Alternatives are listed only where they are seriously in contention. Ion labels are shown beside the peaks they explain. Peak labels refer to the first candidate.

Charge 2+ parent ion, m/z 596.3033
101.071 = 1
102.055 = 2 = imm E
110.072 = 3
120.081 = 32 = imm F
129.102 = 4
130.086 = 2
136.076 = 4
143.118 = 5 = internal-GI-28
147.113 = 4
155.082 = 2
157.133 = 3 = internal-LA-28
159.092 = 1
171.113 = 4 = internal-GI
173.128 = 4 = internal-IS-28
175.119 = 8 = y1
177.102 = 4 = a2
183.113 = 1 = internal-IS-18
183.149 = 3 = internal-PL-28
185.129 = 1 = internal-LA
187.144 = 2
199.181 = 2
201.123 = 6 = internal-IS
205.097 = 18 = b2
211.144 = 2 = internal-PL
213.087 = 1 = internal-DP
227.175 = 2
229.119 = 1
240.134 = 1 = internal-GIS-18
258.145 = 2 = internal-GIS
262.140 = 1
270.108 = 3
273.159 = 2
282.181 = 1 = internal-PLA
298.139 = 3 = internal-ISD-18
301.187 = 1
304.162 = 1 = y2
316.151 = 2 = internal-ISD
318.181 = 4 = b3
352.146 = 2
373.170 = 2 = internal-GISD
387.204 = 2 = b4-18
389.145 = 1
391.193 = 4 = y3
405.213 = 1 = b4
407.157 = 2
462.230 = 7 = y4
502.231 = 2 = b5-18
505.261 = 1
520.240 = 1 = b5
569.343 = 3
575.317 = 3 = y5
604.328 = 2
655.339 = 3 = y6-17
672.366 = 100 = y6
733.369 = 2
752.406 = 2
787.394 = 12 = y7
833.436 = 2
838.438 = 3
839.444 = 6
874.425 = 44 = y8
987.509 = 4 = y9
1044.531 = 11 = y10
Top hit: FGISDPLASER
Probability correct: 99%
PTMs: none | Mass error: -0.9 ppm | Matched intensity: 83% | Bond coverage: 10 of 10 | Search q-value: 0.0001 | Protein match: Titin isoform X1 (ttn.1, A0AC58GHJ4)

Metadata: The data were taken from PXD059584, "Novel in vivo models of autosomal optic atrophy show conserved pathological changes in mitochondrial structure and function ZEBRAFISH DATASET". The sample was taken from Danio rerio. Digestion of the proteins employed trypsin. Spectra were acquired on Q Exactive. Where isotope peaks gave a fragment's charge, it was converted to its singly charged m/z.